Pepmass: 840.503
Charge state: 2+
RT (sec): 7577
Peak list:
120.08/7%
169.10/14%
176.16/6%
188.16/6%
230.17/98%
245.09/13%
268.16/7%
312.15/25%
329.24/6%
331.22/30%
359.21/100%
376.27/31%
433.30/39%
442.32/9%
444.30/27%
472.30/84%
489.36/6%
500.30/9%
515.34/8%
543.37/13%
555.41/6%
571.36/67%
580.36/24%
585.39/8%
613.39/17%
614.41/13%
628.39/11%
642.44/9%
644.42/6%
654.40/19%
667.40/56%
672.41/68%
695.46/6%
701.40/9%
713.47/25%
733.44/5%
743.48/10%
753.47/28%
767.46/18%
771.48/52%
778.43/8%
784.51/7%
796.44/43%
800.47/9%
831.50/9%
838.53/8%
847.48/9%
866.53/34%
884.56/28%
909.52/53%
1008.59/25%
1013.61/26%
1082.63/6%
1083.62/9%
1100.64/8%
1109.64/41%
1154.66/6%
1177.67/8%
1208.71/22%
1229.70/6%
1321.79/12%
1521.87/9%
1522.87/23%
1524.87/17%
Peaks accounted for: 376.27 (y(1) +K(+229.16)) | 433.30 (y(2) +G) | 580.36 (y(3) +F) | 667.40 (y(4) +S) | 796.44 (y(5) +E) | 909.52 (y(6) +I) | 1008.59 (y(7) +V) | 1109.64 (y(8) +T) | 1208.71 (y(9) +V) | 1321.79 (y(10) +I) | 359.21 (b(1) +(+229.16)-E) | 472.30 (b(2) +I) | 571.36 (b(3) +V) | 672.41 (b(4) +T) | 771.48 (b(5) +V) | 884.56 (b(6) +I) | 1013.61 (b(7) +E) | 1100.64 (b(8) +S) | 778.43 (y(5)-H2O) | 654.40 (b(4)-H2O) | 753.47 (b(5)-H2O) | 1082.63 (b(8)-H2O) | 1229.70 (b(9)-H2O) | 331.22 (a(1)) | 444.30 (a(2)) | 543.37 (a(3)) | 644.42 (a(4)) | 743.48 (a(5)) | 831.50 (precursor-H2O 2+) | 120.08 (F immonium) | 230.17 (cleaved tag)
Best candidate: (+229.16)-EIVTVIESFGK(+229.16) [secure]
Modifications: a TMT 6/10/11-plex tag on the N-terminus and a TMT 6/10/11-plex tag on K11; Theoretical neutral mass: 1678.9911 Da; Intensity explained: 74%; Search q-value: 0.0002; Protein's organism: Drosophila melanogaster; Observed mass: 1678.991 Da; Residues the ladder does not order: none

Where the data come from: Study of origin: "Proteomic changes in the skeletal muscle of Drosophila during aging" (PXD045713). Sample origin: Drosophila melanogaster. Experimental condition: run type: fraction series; strain: w1118; material: thorax (skeletal muscle), male; mixed conditions: age 1 week and 8 weeks; fraction: 1. Protease: trypsin. The mass spectrometer used was Orbitrap Fusion, with HCD as the fragmentation method.